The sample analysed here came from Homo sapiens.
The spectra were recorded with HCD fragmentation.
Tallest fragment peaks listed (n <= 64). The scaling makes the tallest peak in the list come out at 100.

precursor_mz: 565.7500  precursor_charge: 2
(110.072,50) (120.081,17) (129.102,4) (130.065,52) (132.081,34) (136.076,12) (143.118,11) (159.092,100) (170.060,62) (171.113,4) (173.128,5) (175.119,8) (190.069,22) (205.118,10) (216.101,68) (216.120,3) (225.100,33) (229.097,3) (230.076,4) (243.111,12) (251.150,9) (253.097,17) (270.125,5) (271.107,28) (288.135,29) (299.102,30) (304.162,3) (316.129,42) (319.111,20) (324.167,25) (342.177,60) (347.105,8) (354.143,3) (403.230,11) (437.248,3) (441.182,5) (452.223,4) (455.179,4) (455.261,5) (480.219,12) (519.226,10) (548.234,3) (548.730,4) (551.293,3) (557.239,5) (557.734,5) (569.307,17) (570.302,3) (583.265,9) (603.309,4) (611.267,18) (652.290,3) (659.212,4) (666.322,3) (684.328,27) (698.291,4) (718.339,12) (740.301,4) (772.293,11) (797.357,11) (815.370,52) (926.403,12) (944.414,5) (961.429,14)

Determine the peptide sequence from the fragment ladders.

A neutral mass of 1129.485 Da follows from the precursor at m/z 565.7500 with charge 2+.

The y ions, taken from the C-terminus, build up from water plus a proton (19.018):
y2 205.118: +186.100 = a gap (could be S + V, in either order)
y3 342.177: +137.059 = H
y4 455.261: +113.084 = L/I
y5 569.307: +114.046 = N
y6 684.328: +115.021 = a gap consistent with D
y7 815.370: +131.042 = M
y8 944.414: +129.044 = E
The gap from the last y ion to the whole peptide (MH+) is 186.08, which corresponds to W

From these steps alone: WEM[115.021]NLH[186.100]. Mass does not tell L from I, so L stands for either.

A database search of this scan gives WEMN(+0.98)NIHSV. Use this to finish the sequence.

115.021: N(+0.98), 115.027 by calculation
186.100: SV, 186.100 by calculation
Whole peptide: calculated 1129.486 Da, measured 1129.485.

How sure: 98%
Labelled peaks:
  110.072 imm H
  159.092 imm W
  205.118 y2
  225.100 HS internal
  230.076 N(+0.98)N internal
  251.150 IH internal
  288.135 a2
  316.129 b2
  324.167 y3-18
  342.177 y3
  437.248 y4-18
  452.223 NIHS internal
  455.179 b7-17^2+
  455.261 y4
  480.219 N(+0.98)NIH internal
  551.293 y5-18
  557.239 p-17^2+
  569.307 y5
  659.212 b5-17
  666.322 y6-18
  684.328 y6
  772.293 b6-17
  797.357 y7-18
  815.370 y7
  926.403 y8-18
  944.414 y8